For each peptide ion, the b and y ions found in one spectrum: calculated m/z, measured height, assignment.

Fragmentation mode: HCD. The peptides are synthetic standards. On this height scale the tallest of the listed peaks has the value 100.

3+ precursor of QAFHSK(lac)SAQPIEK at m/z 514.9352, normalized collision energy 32
147.11 31 y1
200.10 14 b2
242.62 1 b4^2
243.65 19 y4^2
276.16 41 y2
286.13 3 b5^2
307.68 1 y5^2
343.20 1 y6^2
347.17 4 b3
389.24 9 y3
429.71 2 b7^2
465.23 9 b8^2
486.29 100 y4
486.77 2 y8^2
529.26 2 b9^2
530.29 3 y9^2
571.26 36 b5
577.78 1 b10^2
598.82 12 y10^2
614.35 7 y5
634.33 1 b11^2
672.35 8 y11^2
685.39 11 y6
707.87 6 y12^2
772.42 27 y7
858.41 2 b7
929.45 5 b8
972.54 3 y8
1057.51 1 b9
1059.57 9 y9
1196.63 1 y10

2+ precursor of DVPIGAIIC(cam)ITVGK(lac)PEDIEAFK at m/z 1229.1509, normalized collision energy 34
312.16 26 b3
365.22 27 y3
553.30 30 b6
666.38 27 b7
948.47 100 y8
1148.58 31 y9
1205.60 70 y10
1405.72 42 y12

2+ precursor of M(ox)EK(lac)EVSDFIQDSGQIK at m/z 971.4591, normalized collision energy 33
147.11 12 y1
260.20 11 y2
277.09 21 b2
388.26 5 y3
445.28 18 y4
477.20 86 b3
532.31 48 y5
606.24 45 b4
647.34 31 y6
705.31 10 b5
775.39 39 y7
888.48 27 y8
1035.55 31 y9
1150.57 27 y10
1237.61 100 y11
1336.67 53 y12
1465.72 41 y13
1665.83 9 y14

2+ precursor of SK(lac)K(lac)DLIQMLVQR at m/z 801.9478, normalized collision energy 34
175.12 57 y1
288.16 51 b2
303.18 35 y2
402.25 26 y3
488.27 25 b3
515.33 24 y4
603.30 20 b4
646.37 38 y5
716.38 10 b5
774.43 83 y6
887.51 50 y7
1000.60 42 y8
1115.62 100 y9
1315.74 91 y10

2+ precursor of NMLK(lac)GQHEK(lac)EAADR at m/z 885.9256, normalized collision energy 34
175.12 57 y1
246.09 46 b2
290.15 6 y2
359.17 28 b3
361.18 10 y3
432.22 17 y4
514.24 11 y8^2
559.29 8 b4
561.26 12 y5
606.78 15 y10^2
706.84 30 y11^2
761.38 23 y6
763.38 16 y12^2
828.90 9 y13^2
890.42 31 y7
1010.47 7 b8
1027.48 45 y8
1155.54 9 y9
1210.59 8 b9
1212.56 100 y10
1339.63 5 b10
1412.68 48 y11
1525.76 20 y12

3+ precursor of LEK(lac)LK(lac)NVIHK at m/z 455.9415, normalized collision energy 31
142.59 1 y2^2
147.11 63 y1
199.13 3 y3^2
222.13 3 b3^2
243.13 30 b2
248.67 2 y4^2
284.17 95 y2
305.69 7 y5^2
378.73 4 b5^2
397.26 64 y3
405.75 14 y6^2
435.75 4 b6^2
443.25 100 b3
462.29 18 y7^2
485.28 6 b7^2
496.32 27 y4
556.33 31 b4
562.35 54 y8^2
610.36 67 b9^2
610.37 67 y5
626.87 27 y9^2
756.45 7 b5
810.48 40 y6
870.49 4 b6
923.57 27 y7
969.56 4 b7

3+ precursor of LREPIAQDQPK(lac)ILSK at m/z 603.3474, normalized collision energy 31
147.11 69 y1
234.14 48 y2
248.65 4 b4^2
340.71 8 b6^2
347.23 24 y3
379.24 40 y6^2
399.24 19 b3
404.74 10 b7^2
460.31 19 y4
462.25 13 b8^2
496.29 20 b4
526.28 7 b9^2
600.34 1 y10^2
609.37 100 b5
660.43 10 y5
674.86 3 b11^2
680.41 50 b6
705.40 3 y12^2
731.41 3 b12^2
757.48 89 y6
808.47 21 b7
831.46 1 b14^2
885.54 2 y7
923.49 18 b8
1000.57 21 y8
1051.55 15 b9
1128.63 2 y9
1148.61 3 b10
1348.72 1 b11

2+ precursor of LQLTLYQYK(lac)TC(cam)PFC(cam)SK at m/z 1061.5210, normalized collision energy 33
147.11 20 y1
242.15 100 b2
355.23 17 b3
456.28 11 b4

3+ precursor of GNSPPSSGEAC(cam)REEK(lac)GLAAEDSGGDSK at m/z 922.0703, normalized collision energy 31
147.11 26 y1
172.07 48 b2
232.11 7 y5^2
234.14 100 y2
259.10 36 b3
356.16 4 b4
406.19 35 y4
433.18 11 y9^2
463.21 22 y5
525.24 12 y11^2
550.25 45 y6
627.27 6 b7
665.27 55 y7
729.80 10 b14^2
794.32 26 y8
829.86 4 b15^2
858.37 29 b16^2
865.35 50 y9
914.91 6 b17^2
936.39 85 y10
1069.47 9 y20^2
1106.50 73 y12
1151.50 5 b22^2
1306.61 15 y13
1435.65 20 y14
1720.80 3 y16

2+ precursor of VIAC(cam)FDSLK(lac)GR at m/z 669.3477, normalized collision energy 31
175.12 9 y1
213.16 100 b2
232.14 30 y2
284.20 23 b3
316.69 1 y5^2
432.26 22 y3
444.23 2 b4
447.74 1 y7^2
545.34 13 y4
619.81 1 y10^2
632.37 55 y5
706.32 1 b6
747.40 69 y6
793.35 1 b7
894.47 93 y7
906.44 1 b8
1125.54 1 y9
1163.58 1 b10